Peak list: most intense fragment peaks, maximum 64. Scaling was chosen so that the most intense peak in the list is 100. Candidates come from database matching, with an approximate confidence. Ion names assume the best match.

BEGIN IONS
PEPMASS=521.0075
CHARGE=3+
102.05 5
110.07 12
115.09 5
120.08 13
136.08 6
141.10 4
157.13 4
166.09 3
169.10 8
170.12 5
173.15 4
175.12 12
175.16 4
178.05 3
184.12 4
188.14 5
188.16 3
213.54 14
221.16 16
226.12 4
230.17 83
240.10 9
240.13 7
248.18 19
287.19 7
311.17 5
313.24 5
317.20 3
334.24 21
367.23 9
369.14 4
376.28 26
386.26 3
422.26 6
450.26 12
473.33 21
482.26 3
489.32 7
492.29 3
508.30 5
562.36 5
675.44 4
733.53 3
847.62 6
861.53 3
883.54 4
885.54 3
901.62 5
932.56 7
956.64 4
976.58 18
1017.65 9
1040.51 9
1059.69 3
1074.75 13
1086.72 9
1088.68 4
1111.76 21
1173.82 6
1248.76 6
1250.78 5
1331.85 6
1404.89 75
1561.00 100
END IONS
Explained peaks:
mz,ion
376.28,y1 +K[+229.1629]
473.33,y2 +P
901.62,y4 +K[+229.1629]A
1111.76,y6 +PI
287.19,b1 +[+229.1629]-G
450.26,b2 +Y
1017.65,b5 +PIK[+229.1629]
1088.68,b6 +A
422.26,a2
1561.00,parent
136.08,imm(Y)
230.17,intact tag
Suggested sequence: [+229.1629]-GYPIK[+229.1629]APK[+229.1629]
Probability: 0.99
Also possible: nothing close
Modified residues: a TMT 6/10/11-plex tag on the N-terminus, a TMT 6/10/11-plex tag on K5 and a TMT 6/10/11-plex tag on K8
Elemental formula: C66[13C]12H128N13[15N]3O16
Theoretical neutral mass: 1560.0008 Da
Error: -0.1 ppm
Explained intensity: 41%
Bonds covered: 6 of 7
Source protein: Elastin (ELN, P15502)
Protein positions: 205-212
Observed mass: 1560.001 Da
Termini: one end was not made by the enzyme

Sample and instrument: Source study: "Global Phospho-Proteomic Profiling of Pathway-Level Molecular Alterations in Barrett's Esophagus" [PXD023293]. The analysed material came from Homo sapiens. Experimental condition: material: esophageal biopsy; multiplexed: Barrett's esophagus, paired adjacent normal and non-Barrett's control biopsies. enzyme=trypsin. MS used: Q Exactive HF-X. Charge deconvolution was applied to those fragments whose charge was readable.